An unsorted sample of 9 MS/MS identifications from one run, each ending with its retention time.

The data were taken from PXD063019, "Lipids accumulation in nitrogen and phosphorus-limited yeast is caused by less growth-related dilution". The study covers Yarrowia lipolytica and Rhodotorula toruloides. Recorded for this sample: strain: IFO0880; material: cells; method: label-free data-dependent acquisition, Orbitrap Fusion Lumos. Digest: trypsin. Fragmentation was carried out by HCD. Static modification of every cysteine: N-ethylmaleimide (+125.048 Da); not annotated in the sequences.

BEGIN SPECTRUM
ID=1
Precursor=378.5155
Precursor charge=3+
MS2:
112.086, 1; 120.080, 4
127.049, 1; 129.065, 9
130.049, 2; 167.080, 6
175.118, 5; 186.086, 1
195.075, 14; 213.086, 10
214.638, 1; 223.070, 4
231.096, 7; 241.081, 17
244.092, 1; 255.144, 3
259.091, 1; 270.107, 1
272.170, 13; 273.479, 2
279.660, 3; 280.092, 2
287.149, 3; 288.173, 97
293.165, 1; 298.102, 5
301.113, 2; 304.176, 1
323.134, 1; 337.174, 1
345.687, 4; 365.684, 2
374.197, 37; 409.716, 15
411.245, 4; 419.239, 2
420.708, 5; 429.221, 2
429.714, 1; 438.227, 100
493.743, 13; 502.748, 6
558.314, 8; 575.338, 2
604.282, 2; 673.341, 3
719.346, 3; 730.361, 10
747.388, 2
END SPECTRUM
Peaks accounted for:
- 438.227: y8++
- 288.173: y4++
- 374.197: y6++
- 241.081: b2-H2O+
- 409.716: y7++
- 493.743: y9-H2O++
- 272.170: y2+
- 730.361: y6-NH3+
- 129.065: internal GA
- 558.314: y4-NH3+
- 231.096: a2+
- 502.748: y9++
- 175.118: y1+
- 298.102: b3-H2O+
- 411.245: y3-NH3+
- 120.080: imm. F
- 345.687: y5++
- 255.144: y2-NH3+
- 673.341: y5-NH3+
- 279.660: y4-NH3++
- 429.221: y8-H2O++
- 575.338: y4+
- 273.479: y7+++
- 747.388: y6+
- 365.684: y6-NH3++
- 301.113: internal GAGD
- 337.174: y5-NH3++
- 429.714: y8-NH3++
- 186.086: internal GAG
- 214.638: y3++
- 112.086: imm. R-NH3
- 244.092: internal AGD
- 304.176: internal FR
- 259.091: b2+
Top candidate: EEGAGDFRPR - 0.99
RT (min): 21.9

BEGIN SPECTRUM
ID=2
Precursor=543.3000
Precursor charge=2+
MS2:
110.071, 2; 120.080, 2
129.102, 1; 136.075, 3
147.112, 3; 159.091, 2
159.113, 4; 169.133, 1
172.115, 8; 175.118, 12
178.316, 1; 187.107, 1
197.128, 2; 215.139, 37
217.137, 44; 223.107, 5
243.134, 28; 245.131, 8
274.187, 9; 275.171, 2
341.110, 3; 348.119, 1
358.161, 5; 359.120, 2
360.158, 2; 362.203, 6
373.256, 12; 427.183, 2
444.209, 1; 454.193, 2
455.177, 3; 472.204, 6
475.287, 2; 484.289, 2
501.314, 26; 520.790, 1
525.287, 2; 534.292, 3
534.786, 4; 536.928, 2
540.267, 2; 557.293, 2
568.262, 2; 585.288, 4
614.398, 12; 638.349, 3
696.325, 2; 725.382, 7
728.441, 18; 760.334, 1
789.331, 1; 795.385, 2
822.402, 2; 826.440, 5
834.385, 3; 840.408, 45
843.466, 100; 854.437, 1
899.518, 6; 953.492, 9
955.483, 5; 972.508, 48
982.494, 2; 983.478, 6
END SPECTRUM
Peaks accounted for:
- 843.466: y7+
- 972.508: y8+
- 215.139: a2+
- 243.134: b2+
- 501.314: y4+
- 728.441: y6+
- 373.256: y3+
- 614.398: y5+
- 175.118: y1+
- 274.187: y2+
- 472.204: b4+
- 826.440: y7-NH3+
- 358.161: b3+
- 955.483: y8-NH3+
- 534.786: parent-NH3++
- 585.288: b5+
- 455.177: b4-NH3+
- 534.292: parent-H2O++
- 341.110: internal EDN-H2O
- 454.193: b4-H2O+
- 484.289: y4-NH3+
- 568.262: b5-NH3+
- 359.120: internal EDN
- 557.293: a5+
- 696.325: b6-NH3+
- 795.385: b7-NH3+
- 444.209: a4+
Top candidate: IEDNLQVVR - 0.99
Looks chimeric with: MIDSYLSQK [z=2] - y1+ 147.112, b2+ 245.131, y2+ 275.171, b3+ 360.158, y3+ 362.203, y4+ 475.287, y5+ 638.349, y6+ 725.382, y7+ 840.408, y8+ 953.492
RT (min): 42.4

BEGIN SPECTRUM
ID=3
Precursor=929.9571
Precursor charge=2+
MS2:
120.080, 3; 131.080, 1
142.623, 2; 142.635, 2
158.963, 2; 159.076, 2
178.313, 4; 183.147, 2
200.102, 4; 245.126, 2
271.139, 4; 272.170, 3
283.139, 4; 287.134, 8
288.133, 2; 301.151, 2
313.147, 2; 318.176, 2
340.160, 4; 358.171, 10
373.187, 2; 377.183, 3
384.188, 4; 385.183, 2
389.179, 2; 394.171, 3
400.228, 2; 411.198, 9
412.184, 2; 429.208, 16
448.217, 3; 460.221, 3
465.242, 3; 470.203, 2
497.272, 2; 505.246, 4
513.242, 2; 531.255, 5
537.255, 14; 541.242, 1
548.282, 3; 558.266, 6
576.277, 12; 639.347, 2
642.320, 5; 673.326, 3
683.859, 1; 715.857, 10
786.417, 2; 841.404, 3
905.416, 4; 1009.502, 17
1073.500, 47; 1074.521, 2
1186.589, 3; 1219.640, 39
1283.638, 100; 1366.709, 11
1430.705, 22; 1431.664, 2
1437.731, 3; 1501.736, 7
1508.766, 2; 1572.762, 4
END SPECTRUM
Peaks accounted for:
- 1283.638: y12+
- 1073.500: y10+
- 1219.640: y12-CH4SO+
- 1430.705: y13+
- 1009.502: y10-CH4SO+
- 429.208: b5+
- 537.255: y10++
- 576.277: b6+
- 1366.709: y13-CH4SO+
- 358.171: b4+
- 715.857: y13++
- 411.198: b5-H2O+
- 287.134: b3+
- 1501.736: y14+
- 558.266: b6-H2O+
- 642.320: y12++
- 340.160: b4-H2O+
- 905.416: y8+
- 1572.762: y15+
- 271.139: internal AQA
- 200.102: internal AQ
- 1186.589: y11+
- 272.170: y2+
- 120.080: imm. F
- 548.282: a6+
- 673.326: b7+
- 786.417: b8+
- 245.126: internal FP
- 159.076: b2+
- 412.184: b5-NH3+
- 400.228: y3+
- 131.080: a2+
- 683.859: y13-CH4SO++
Top candidate: SAQAAFPIPAGM[Oxidation]TAEQPR - 0.99
RT (min): 61.4

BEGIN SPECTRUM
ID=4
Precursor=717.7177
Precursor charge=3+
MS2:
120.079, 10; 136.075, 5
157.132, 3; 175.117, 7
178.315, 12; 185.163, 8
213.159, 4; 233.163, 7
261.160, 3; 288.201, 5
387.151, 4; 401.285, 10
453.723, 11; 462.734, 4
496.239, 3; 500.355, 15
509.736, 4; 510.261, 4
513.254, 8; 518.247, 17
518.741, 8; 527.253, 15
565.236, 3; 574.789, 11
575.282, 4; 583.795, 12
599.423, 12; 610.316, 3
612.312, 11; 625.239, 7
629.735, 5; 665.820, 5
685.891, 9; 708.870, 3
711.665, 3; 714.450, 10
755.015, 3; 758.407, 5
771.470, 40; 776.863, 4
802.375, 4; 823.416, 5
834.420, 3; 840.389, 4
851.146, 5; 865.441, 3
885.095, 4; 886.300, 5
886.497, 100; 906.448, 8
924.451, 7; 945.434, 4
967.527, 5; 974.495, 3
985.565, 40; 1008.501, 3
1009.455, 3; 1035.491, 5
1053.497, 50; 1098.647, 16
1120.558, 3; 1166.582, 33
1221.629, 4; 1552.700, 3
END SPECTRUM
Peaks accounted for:
- 886.497: y8+
- 1053.497: b9+
- 771.470: y7+
- 985.565: y9+
- 1166.582: b10+
- 518.247: b9-H2O++
- 1098.647: y10+
- 500.355: y4+
- 527.253: b9++
- 583.795: b10++
- 599.423: y5+
- 612.312: b5+
- 574.789: b10-H2O++
- 453.723: b8-H2O++
- 714.450: y6+
- 401.285: y3+
- 120.079: imm. F
- 518.741: b9-NH3++
- 185.163: internal LV-CO
- 906.448: b8-H2O+
- 924.451: b8+
- 175.117: y1+
- 233.163: a2+
- 288.201: y2+
- 823.416: b7+
- 1035.491: b9-H2O+
- 575.282: b10-NH3++
- 462.734: b8++
- 387.151: internal VDGD
- 776.863: b14++
- 213.159: internal LV
- 261.160: b2+
Top candidate: FLVHDPNTELVDGDVVLIR - 0.99
RT (min): 78.5

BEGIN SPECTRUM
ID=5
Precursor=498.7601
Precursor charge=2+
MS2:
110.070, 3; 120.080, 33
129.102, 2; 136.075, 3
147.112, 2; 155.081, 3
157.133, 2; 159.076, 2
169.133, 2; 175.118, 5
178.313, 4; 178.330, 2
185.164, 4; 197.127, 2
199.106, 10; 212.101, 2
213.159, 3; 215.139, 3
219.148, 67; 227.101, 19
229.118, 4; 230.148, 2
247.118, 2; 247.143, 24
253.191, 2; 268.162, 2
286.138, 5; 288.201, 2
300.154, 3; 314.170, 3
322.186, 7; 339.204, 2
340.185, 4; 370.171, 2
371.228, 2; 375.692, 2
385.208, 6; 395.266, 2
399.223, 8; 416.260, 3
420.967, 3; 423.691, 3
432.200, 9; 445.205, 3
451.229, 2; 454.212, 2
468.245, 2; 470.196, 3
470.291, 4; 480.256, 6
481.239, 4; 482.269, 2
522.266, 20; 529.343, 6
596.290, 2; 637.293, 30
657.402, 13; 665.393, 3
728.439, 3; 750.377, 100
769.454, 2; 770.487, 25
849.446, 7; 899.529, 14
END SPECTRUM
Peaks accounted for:
- 750.377: y6+
- 219.148: a2+
- 120.080: imm. F
- 637.293: y5+
- 247.143: b2+
- 522.266: y4+
- 399.223: internal VLDA
- 849.446: y7+
- 322.186: y2+
- 175.118: y1+
- 185.164: internal VL-CO
- 229.118: internal LD
- 213.159: internal VL
- 300.154: internal LDA
- 451.229: y3+
- 375.692: y6++
Top candidate: FVLDAEFR - 0.99
RT (min): 64.6

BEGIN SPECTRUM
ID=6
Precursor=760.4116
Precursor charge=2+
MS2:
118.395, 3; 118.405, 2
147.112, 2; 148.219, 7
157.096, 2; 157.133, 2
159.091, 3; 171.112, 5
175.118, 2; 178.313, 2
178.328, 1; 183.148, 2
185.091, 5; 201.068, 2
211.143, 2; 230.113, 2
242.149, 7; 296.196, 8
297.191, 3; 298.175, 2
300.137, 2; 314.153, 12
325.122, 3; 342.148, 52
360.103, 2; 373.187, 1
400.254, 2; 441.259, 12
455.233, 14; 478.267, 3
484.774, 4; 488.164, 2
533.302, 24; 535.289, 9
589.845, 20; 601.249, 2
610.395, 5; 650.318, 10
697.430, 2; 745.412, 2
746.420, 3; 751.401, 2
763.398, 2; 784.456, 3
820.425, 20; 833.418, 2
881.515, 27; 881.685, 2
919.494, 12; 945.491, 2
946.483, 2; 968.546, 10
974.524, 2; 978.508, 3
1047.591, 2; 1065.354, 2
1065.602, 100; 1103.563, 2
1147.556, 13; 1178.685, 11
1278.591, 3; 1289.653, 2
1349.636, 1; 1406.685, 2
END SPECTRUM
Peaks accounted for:
- 1065.602: y11+
- 342.148: b2+
- 881.515: y9+
- 533.302: y11++
- 589.845: y12++
- 455.233: b3+
- 314.153: a2+
- 441.259: y9++
- 1178.685: y12+
- 968.546: y10+
- 610.395: y6+
- 185.091: internal PS
- 171.112: internal LG
- 484.774: y10++
- 784.456: y8+
- 400.254: y4+
- 1047.591: y11-H2O+
- 183.148: internal LP-CO
- 147.112: y1+
- 697.430: y7+
- 298.175: internal LPS
- 157.096: internal PS-CO
- 751.401: parent-H2O++
- 211.143: internal LP
Top candidate: LCLPSPSSPLGPVK - 0.99
RT (min): 75.4

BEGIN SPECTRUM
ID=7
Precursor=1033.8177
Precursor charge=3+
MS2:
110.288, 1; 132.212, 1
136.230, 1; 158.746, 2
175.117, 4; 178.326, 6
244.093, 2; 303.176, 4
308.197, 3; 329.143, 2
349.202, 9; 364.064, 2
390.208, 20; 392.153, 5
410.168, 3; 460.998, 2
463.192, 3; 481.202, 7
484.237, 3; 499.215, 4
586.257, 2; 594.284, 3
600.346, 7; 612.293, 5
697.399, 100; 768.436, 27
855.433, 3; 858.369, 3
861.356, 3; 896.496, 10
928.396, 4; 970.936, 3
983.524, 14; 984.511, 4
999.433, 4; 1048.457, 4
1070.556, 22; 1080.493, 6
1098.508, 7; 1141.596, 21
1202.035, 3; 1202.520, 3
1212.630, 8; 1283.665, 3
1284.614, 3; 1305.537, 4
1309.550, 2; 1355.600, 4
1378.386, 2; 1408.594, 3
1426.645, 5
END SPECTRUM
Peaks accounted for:
- 697.399: y6+
- 768.436: y7+
- 1070.556: y10+
- 1141.596: y11+
- 390.208: y3+
- 983.524: y9+
- 896.496: y8+
- 349.202: y6++
- 1212.630: y12+
- 1098.508: b11+
- 600.346: y5+
- 481.202: b5-H2O+
- 1080.493: b11-H2O+
- 1426.645: b14+
- 612.293: b6+
- 303.176: y2+
- 1355.600: b13+
- 928.396: b9+
- 999.433: b10+
- 499.215: b5+
- 175.117: y1+
- 1283.665: y13+
- 410.168: b4-H2O+
- 484.237: internal PSALD
- 308.197: internal PPL
- 594.284: b6-H2O+
- 329.143: internal EQA
- 244.093: b2+
Top candidate: ENPSALDNSAVEQATSSDAAASSQAPPLSQR - 0.99
RT (min): 54.7

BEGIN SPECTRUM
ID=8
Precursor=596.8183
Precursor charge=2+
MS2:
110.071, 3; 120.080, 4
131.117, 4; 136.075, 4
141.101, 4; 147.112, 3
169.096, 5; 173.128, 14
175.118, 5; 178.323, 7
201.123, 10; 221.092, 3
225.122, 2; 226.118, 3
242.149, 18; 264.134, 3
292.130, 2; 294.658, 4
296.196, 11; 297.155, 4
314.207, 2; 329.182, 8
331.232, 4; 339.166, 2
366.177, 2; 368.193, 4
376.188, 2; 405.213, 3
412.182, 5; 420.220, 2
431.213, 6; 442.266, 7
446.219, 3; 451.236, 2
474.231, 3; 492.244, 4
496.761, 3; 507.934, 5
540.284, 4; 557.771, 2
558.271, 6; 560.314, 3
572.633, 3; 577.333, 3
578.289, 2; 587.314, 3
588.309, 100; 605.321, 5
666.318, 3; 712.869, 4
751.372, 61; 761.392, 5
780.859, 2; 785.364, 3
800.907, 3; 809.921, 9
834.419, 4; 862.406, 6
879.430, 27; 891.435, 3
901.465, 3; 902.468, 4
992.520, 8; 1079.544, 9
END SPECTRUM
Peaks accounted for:
- 588.309: y6+
- 751.372: y7+
- 879.430: y8+
- 242.149: internal LQ
- 173.128: a2+
- 296.196: b3-H2O+
- 201.123: b2+
- 1079.544: y10+
- 992.520: y9+
- 329.182: internal SLQ
- 442.266: b4+
- 431.213: y8-H2O++
- 862.406: y8-NH3+
- 169.096: internal PA
- 175.118: y1+
- 141.101: internal PA-CO
- 294.658: y6++
- 136.075: imm. Y
- 492.244: internal SLQY
- 587.314: b5-H2O+
- 405.213: internal LQY
- 474.231: y5-NH3+
- 264.134: internal QY-CO
- 496.761: y9++
- 376.188: y7++
- 420.220: y4+
- 292.130: internal QY
- 314.207: b3+
Top candidate: LSLQYPASTGR - 0.99
RT (min): 46.7

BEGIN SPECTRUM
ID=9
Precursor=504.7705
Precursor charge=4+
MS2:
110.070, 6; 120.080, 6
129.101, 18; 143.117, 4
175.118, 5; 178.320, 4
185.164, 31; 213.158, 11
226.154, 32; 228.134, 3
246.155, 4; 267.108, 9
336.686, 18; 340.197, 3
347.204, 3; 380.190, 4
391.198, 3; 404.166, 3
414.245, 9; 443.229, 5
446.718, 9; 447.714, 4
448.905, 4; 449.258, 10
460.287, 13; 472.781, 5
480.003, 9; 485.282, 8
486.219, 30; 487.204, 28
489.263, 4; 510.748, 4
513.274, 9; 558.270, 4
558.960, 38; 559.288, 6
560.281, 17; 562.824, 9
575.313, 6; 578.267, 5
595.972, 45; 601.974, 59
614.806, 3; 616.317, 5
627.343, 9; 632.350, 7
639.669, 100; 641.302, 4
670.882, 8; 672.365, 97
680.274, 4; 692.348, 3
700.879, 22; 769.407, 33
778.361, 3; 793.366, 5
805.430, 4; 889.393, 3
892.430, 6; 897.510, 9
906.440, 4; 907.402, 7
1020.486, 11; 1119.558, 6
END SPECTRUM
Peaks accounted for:
- 639.669: y16+++
- 672.365: y6+
- 601.974: y15+++
- 558.960: y14+++
- 769.407: y13++
- 226.154: internal PK
- 185.164: a2+
- 700.879: y12++
- 336.686: y6++
- 560.281: b9++
- 460.287: y4+
- 213.158: b2+
- 449.258: y8++
- 480.003: y16++++
- 513.274: y13+++
- 627.343: y11++
- 267.108: internal EH
- 446.718: b7++
- 562.824: y10++
- 897.510: y8+
- 110.070: imm. H
- 892.430: b7+
- 1119.558: b9+
- 575.313: y5+
- 120.080: imm. F
- 175.118: y1+
- 616.317: b5+
- 448.905: b11+++
- 380.190: internal LEH
- 228.134: internal IN
- 347.204: y3+
- 404.166: internal EHH
- 340.197: internal NPK
Top candidate: VLEHHFEINPKPDLATR - 0.99
RT (min): 45.2